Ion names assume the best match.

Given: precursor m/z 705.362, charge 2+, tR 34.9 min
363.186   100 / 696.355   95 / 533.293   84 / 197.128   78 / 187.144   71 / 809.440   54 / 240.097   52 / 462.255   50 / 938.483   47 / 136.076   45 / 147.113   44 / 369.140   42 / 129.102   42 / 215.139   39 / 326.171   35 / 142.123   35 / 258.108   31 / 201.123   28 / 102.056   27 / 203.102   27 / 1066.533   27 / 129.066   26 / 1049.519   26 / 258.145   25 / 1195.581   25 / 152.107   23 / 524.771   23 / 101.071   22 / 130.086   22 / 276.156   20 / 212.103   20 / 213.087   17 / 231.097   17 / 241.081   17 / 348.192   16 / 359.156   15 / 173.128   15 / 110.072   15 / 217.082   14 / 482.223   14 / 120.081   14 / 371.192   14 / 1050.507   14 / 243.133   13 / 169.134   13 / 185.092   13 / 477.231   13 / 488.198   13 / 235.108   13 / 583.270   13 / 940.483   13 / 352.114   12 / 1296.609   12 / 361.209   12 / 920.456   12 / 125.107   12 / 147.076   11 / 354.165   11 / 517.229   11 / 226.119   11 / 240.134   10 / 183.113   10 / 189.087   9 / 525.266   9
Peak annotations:
147.113	y1
276.156	y2
363.186	y3
462.255	y4
533.293	y5
696.355	y6
809.440	y7
938.483	y8
1066.533	y9
1195.581	y10
215.139	b2
129.102	y1-H2O
130.086	y1-NH3
258.145	y2-H2O
1049.519	y9-NH3
524.771	y9-H2O++
525.266	y9-NH3++
197.128	b2-H2O
326.171	b3-H2O
583.270	b5-H2O
187.144	a2
189.087	int(SE-CO)
203.102	int(TE-CO)
213.087	int(TE-H2O)
217.082	int(SE)
231.097	int(TE)
235.108	int(YA)
240.097	int(EQ-H2O)
243.133	int(EL)
258.108	int(EQ)
348.192	int(LYA)
359.156	int(TEQ)
371.192	int(QEL)
477.231	int(ELYA)
488.198	int(TEQE)
101.071	immonium Q
102.056	immonium E
136.076	immonium Y
Top candidate: LTEQELYAVSEK
ID confidence: very strong, 99%
Modifications: none
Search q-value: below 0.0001
Protein match: Centrosomal protein 95 (CEP95, A0A8C0NLB4)
Measured neutral mass: 1408.709 Da
Residues the ladder does not order: L1-T2

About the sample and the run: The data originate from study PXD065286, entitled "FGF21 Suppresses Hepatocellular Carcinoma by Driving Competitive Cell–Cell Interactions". The sample was obtained from Canis lupus familiaris. Digestion of the proteins employed trypsin. The instrument used was Q Exactive.